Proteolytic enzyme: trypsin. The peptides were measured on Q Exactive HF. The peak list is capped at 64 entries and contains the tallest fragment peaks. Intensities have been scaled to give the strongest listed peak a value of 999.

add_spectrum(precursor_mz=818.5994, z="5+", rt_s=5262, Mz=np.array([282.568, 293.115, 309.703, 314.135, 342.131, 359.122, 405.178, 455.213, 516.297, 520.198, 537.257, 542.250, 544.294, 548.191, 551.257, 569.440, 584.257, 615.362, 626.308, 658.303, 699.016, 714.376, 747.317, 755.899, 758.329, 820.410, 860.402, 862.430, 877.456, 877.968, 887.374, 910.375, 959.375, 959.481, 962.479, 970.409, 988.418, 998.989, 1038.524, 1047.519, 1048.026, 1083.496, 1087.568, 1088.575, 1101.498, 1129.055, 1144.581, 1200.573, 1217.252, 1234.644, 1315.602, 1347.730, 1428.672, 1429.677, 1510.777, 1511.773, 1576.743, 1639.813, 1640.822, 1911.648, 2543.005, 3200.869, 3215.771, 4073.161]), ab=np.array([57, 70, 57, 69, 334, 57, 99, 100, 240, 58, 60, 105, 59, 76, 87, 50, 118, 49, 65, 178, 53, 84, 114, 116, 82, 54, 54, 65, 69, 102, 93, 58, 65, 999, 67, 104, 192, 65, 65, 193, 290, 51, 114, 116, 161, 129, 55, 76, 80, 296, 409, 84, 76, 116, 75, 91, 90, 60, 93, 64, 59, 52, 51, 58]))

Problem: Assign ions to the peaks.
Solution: 293.115: internal EY, 342.131: internal PDE, 405.178: internal FQE, 455.213: internal PDEI, 516.297: y4, 520.198: a4, 542.250: b9-H2O(2+), 544.294: y9(2+), 548.191: b4, 551.257: b9(2+), 584.257: internal PDEIE, 615.362: y5, 658.303: b11(2+), 747.317: internal PDEIEY, 755.899: y12(2+), 758.329: b6, 820.410: y13(2+), 862.430: y7, 887.374: b7, 959.481: y8, 970.409: b8-H2O, 988.418: b8, 998.989: y16(2+), 1038.524: y17-H2O(2+), 1047.519: y17(2+), 1048.026: y17(2+) isotope, 1083.496: b9-H2O, 1087.568: y9, 1088.575: y9 isotope, 1101.498: b9, 1129.055: y18(2+), 1200.573: b10, 1234.644: y10, 1315.602: b11, 1347.730: y11, 1428.672: b12, 1429.677: b12 isotope, 1510.777: y12, 1511.773: y12 isotope, 1639.813: y13, 1640.822: y13 isotope

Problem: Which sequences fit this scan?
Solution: SYC[Carbamidomethyl]HPIETLVDIFQEYPDEIEYIFKPSC[Carbamidomethyl]VPLMR 99%

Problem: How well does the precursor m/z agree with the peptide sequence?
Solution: The deviation from the calculated m/z of 818.5955 is +4.8 ppm.